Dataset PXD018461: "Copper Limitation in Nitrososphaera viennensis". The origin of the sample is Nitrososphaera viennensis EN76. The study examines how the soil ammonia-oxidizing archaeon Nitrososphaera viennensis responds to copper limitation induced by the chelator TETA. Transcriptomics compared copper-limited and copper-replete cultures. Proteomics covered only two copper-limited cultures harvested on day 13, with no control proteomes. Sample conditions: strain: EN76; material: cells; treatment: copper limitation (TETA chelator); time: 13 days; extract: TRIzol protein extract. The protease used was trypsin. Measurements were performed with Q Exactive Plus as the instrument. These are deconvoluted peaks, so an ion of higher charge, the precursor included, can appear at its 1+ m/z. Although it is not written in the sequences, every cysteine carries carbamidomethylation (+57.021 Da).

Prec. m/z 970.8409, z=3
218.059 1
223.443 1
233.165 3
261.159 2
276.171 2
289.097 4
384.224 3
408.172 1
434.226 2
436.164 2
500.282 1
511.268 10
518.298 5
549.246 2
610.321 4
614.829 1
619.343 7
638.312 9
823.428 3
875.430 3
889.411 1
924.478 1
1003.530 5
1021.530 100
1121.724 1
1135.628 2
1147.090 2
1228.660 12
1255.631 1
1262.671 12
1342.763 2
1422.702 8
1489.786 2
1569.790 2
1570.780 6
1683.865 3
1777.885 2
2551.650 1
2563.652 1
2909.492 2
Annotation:
* 434.226 = y4
* 638.312 = y6
* 823.428 = y8
* 924.478 = y9
* 1021.530 = y10
* 511.268 = y10 2+
* 1262.671 = y13
* 1422.702 = y14
* 261.159 = b2
* 518.298 = b4
* 619.343 = b5
* 1228.660 = b11
* 614.829 = b11 2+
* 500.282 = b4-H2O
* 233.165 = a2
* 218.059 = int(CG)
* 276.171 = int(FK)
* 289.097 = int(CGA)
* 384.224 = int(NGLV)
* 436.164 = int(FCGA)
* 610.321 = int(PENGLV)
Proposed peptides:
1. LFKETPENGLVIFCGAIPTGKGFGTEK | fairly confident
PTMs: only the fixed ones
Calculated mass: 2909.4997 Da
Bonds covered: 11 of 26
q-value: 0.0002
From protein: Peptide chain release factor subunit 1 (prf, A0A060HNE3)
Position in protein: 87-113
Neutral mass: 2909.501 Da
Order taken from the database: L1-F2, K3-E4, P6-V11, I12-F13, G15-I17, G20-K21, G22-F23, G24-K27